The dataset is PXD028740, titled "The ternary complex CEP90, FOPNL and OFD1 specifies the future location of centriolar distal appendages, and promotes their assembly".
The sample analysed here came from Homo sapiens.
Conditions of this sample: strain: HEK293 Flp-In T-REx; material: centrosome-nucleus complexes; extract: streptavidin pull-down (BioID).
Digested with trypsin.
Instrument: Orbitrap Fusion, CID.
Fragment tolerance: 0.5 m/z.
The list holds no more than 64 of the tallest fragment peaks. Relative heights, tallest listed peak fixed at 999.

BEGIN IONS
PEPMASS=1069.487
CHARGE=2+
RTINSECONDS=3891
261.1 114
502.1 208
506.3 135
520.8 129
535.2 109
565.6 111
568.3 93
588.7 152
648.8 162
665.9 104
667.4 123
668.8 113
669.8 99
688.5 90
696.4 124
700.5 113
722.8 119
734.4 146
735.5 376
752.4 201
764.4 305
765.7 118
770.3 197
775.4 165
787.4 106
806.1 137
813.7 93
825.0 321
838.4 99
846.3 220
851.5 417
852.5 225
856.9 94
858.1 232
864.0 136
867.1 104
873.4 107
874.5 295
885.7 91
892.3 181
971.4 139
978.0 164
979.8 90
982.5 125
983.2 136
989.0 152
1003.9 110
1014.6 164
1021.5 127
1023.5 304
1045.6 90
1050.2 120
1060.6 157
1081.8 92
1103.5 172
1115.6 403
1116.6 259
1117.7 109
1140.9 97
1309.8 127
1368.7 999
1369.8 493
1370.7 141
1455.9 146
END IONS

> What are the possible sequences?
SSGGSGSYSPGVTYSPVSGYNK
Confidence: 0.99
Other candidates: none found

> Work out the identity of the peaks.
261.1 = y2 or a4 | 568.3 = y5 | 667.4 = y6 | 752.4 = b9-H2O | 764.4 = y7 | 770.3 = b9 | 851.5 = y8 | 852.5 = y8 M+1 | 982.5 = y20²⁺ | 1014.6 = y9 | 1023.5 = b12 | 1060.6 = precursor-H2O²⁺ | 1115.6 = y10 | 1116.6 = y10 M+1 | 1368.7 = y13 | 1369.8 = y13 M+1 | 1455.9 = y14

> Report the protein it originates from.
Transmembrane protein 209 (TMEM209, Q96SK2), residues 170 to 191.